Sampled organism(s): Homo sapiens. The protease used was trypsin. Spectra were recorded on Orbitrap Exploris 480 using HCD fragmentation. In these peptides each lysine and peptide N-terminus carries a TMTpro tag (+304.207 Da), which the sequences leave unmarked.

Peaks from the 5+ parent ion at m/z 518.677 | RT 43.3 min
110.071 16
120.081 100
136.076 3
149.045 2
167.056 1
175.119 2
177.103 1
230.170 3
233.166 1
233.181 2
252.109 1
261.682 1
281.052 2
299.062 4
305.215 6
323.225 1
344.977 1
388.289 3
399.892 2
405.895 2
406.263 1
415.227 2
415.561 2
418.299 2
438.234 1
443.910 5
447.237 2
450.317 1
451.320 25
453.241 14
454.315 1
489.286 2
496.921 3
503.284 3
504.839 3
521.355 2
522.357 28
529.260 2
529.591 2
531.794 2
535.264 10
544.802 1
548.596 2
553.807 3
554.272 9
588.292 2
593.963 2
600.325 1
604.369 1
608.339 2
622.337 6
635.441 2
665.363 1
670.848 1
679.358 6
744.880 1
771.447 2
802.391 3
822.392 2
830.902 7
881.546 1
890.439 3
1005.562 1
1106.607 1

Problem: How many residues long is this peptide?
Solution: The peptide is 16 residues long.

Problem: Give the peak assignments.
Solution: 451.320 y1 +K, 522.357 y2 +A, 261.682 y2²⁺, 635.441 y3 +I, 771.447 b3 +RFY, 1005.562 b5 +PH, 503.284 b5²⁺, 1106.607 b6 +T, 553.807 b6²⁺, 622.337 b7²⁺ +H, 415.227 b7³⁺, 679.358 b8²⁺ +N, 453.241 b8³⁺, 744.880 b9²⁺ +M, 496.921 b9³⁺, 802.391 b10²⁺ +D, 535.264 b10³⁺, 830.902 b11²⁺ +G, 554.272 b11³⁺, 544.802 b6-H2O²⁺, 670.848 b8-NH3²⁺, 822.392 b11-NH3²⁺, 252.109 internal-HN, 110.071 imm(H), 120.081 imm(F), 136.076 imm(Y), 305.215 cleaved tag, 415.561 b7³⁺+i

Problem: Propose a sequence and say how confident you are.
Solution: RFYPHTHNMDGFFIAK (prob. 99%)